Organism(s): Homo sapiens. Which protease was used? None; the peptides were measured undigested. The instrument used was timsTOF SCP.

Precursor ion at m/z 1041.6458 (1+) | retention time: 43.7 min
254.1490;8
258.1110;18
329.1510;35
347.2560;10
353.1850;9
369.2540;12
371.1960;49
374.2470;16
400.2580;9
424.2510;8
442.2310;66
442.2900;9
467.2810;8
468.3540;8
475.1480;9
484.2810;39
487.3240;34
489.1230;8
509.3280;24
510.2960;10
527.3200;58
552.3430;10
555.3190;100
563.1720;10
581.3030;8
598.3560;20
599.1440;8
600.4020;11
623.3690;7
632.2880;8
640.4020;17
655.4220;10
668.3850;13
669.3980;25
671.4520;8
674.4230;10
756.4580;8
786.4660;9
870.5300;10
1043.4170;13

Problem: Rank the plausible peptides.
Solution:
  ALADAILINK - very strong

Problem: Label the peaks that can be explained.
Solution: int. ADA (258.1110) | b4 (371.1960) | y3 (374.2470) | b5 (442.2310) | y4 (487.3240) | a6 (527.3200) | b6 (555.3190) | y5 (600.4020) | a7 (640.4020) | b7 (668.3850) | y6 (671.4520) | y7 (786.4660)

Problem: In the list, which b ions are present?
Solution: b4, b5, b6 and b7.

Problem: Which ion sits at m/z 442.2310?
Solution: m/z 442.2310 = b5; the first 5 residues (ALADA), charge 1+.